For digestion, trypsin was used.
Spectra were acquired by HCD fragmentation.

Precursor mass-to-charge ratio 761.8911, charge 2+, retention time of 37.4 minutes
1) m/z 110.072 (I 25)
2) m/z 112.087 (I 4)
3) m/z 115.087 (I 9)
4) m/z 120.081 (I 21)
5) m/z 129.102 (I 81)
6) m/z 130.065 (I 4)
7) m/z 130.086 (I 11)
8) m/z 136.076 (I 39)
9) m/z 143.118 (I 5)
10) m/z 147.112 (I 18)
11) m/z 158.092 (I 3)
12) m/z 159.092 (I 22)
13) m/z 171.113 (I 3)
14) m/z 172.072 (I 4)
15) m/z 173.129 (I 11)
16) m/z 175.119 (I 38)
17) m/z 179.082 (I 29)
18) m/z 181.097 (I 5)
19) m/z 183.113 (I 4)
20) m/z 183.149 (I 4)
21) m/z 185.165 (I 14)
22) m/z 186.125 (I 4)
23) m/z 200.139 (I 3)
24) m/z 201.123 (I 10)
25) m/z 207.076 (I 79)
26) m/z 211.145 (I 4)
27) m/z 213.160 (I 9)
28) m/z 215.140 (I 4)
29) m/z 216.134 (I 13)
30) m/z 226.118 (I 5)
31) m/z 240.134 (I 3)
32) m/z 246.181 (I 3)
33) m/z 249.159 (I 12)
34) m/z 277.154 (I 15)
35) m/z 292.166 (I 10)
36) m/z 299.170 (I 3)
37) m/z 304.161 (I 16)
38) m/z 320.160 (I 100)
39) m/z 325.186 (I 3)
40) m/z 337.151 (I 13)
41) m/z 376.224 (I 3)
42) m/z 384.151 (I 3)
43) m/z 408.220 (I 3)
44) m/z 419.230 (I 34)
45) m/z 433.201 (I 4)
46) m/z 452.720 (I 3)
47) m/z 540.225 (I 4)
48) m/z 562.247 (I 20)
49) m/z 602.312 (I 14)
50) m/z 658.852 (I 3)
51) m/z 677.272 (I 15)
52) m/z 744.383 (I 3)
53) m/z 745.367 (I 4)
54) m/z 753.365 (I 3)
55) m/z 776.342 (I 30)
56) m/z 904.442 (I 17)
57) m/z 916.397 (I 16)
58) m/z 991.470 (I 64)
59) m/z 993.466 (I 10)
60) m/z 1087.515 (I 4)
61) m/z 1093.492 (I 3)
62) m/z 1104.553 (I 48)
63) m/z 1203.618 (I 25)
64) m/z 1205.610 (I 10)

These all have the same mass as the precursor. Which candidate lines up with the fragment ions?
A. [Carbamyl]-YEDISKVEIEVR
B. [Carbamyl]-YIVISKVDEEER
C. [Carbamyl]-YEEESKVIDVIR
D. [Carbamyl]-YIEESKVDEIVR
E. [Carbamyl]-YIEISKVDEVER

B, i.e. [Carbamyl]-YIVISKVDEEER. b and y ion matches: 3 for A, 16 for B, 3 for C, 6 for D and 7 for E.

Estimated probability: 0.99
Ion assignments:
ion	m/z
y1	175.119
y2	304.161
y3	433.201
y4	562.247
y5	677.272
y6	776.342
y7	904.442
y7^2	452.720
y8	991.470
y9	1104.553
y10	1203.618
y10^2	602.312
y11^2	658.852
b1	207.076
b2	320.160
b3	419.230
y1-17	158.092
y9-17	1087.515
a1	179.082
a2	292.166
internal-IS-28	173.129
internal-IS-18	183.113
internal-IV-28	185.165
internal-IS	201.123
internal-IV	213.160
internal-SK	216.134
imm R-17	112.087
imm Y	136.076